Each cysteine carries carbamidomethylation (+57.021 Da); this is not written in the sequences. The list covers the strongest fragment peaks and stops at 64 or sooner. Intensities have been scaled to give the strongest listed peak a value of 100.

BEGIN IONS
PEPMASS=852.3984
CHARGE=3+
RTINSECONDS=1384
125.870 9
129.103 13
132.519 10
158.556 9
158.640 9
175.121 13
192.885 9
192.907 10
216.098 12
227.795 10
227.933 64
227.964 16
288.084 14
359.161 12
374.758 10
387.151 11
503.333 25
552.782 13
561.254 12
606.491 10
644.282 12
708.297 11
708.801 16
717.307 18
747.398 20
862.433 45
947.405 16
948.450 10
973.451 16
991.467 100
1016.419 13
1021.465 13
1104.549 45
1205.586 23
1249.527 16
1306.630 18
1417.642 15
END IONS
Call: N[Deamidated]DGVKESSESTNTTIEDEDTKVR - 0.85; alternatively something unlisted - 0.15
Modified residues: deamidation on N1; Elemental formula: C101H167N29O48; Calculated mass: 2554.1518 Da; Explained intensity: 61%; Observed mass: 2554.173 Da
Interpreted peaks:
175.121	y1
216.098	int(TN)
288.084	b3
387.151	b4
503.333	y4
552.782	y9++
644.282	b6
717.307	b14-H2O++
747.398	y6
862.433	y7
947.405	b9
973.451	y8-H2O
991.467	y8
1016.419	b10-H2O
1104.549	y9
1205.586	y10
1249.527	b12
1306.630	y11

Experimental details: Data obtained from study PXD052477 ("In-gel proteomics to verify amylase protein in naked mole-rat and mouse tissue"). Organisms in this study: Mus musculus and Heterocephalus glaber. Recorded for this sample: extract: in-gel tryptic digest. Enzymatic digestion was performed using trypsin. The measurements used Orbitrap Exploris 480 as the mass spectrometer and HCD for fragmentation.